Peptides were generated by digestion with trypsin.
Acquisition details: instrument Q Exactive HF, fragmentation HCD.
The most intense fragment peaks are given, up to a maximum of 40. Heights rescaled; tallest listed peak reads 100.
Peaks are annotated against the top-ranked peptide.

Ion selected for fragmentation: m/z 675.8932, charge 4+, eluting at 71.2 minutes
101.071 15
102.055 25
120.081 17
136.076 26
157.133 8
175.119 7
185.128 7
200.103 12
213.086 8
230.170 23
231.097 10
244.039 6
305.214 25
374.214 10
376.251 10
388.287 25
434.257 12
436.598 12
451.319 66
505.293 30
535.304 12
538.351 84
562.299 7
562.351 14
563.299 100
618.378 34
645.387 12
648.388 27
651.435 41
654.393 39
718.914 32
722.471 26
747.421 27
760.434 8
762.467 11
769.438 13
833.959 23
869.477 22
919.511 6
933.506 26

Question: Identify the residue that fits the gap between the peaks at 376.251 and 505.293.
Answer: The gap is 129.042, which matches glutamate (E), residue mass 129.043.

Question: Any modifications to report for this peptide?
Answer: Affirmative: a TMTpro tag on the N-terminus, a TMTpro tag on K6 and a TMTpro tag on K16.

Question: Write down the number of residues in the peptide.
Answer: A total of 16 residues.

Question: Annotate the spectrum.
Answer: [(101.071, "Q immonium"), (102.055, "E immonium"), (157.133, "internal LA-CO"), (185.128, "internal LA"), (200.103, "internal AQ"), (213.086, "internal ET-H2O"), (231.097, "internal ET"), (305.214, "whole tag"), (376.251, "b1"), (451.319, "y1"), (505.293, "b2"), (538.351, "y2"), (562.351, "internal K(+304.21)E"), (618.378, "b3"), (645.387, "b6-H2O^2"), (651.435, "y3"), (654.393, "b6^2"), (718.914, "b7^2"), (722.471, "y4"), (747.421, "b4"), (760.434, "b8-H2O^2"), (769.438, "b8^2"), (833.959, "b9^2"), (869.477, "b10^2"), (933.506, "b11^2")]

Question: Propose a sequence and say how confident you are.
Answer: (+304.21)-AELEQK(+304.21)ETEAQLALSK(+304.21)
Estimated confidence: 0.99

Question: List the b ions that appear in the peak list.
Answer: b1, b2, b3, b4, b6, b7, b8, b9, b10 and b11.